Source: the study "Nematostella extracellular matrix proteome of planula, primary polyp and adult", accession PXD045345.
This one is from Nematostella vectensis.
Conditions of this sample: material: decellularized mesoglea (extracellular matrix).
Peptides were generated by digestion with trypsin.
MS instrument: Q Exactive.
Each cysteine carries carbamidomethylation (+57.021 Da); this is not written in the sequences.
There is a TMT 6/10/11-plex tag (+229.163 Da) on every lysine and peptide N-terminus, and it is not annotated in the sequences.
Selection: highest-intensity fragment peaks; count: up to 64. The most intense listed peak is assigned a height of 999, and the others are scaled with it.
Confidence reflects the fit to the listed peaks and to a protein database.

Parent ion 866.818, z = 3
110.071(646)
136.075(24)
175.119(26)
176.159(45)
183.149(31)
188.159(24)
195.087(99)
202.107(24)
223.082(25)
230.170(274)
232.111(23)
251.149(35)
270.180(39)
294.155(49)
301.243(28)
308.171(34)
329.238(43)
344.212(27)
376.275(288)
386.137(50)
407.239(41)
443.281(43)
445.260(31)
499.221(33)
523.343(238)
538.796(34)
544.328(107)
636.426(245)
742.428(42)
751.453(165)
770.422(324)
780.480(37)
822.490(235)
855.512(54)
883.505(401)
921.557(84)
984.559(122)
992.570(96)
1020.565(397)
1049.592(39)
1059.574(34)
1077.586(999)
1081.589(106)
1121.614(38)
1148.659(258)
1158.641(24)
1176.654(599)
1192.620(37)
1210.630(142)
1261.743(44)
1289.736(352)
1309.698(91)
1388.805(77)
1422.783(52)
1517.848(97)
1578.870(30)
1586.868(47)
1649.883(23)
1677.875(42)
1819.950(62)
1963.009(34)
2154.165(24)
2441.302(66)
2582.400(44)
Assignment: VNTPELHGVLVECVADLFK - firm
Modifications: only the fixed ones
Chemical formula: C112[13C]8H194N26[15N]2O33S
Calculated mass: 2597.4293 Da
Intensity explained: 89%
Bond coverage: 17 of 18
Protein's organism: Nematostella vectensis
Stretches of unproven order: P4-E5
Fragment assignments: 376.275 is y1, 523.343 is y2, 636.426 is y3, 751.453 is y4, 822.490 is y5, 921.557 is y6, 1081.589 is y7, 1210.630 is y8, 1309.698 is y9, 1422.783 is y10, 1578.870 is y12, 329.238 is b1, 443.281 is b2, 544.328 is b3, 770.422 is b5, 883.505 is b6, 1020.565 is b7, 1077.586 is b8, 1176.654 is b9, 1289.736 is b10, 1388.805 is b11, 1517.848 is b12, 1677.875 is b13, 1963.009 is b16, 1192.620 is y8-H2O, 1059.574 is b8-H2O, 1158.641 is b9-H2O, 301.243 is a1, 742.428 is a5, 855.512 is a6, 992.570 is a7, 1049.592 is a8, 1148.659 is a9, 1261.743 is a10, 1649.883 is a13, 195.087 is int(HG), 251.149 is int(LH), 270.180 is int(GVL), 294.155 is int(HGV), 308.171 is int(LHG), 407.239 is int(LHGV), 110.071 is imm(H), 230.170 is whole tag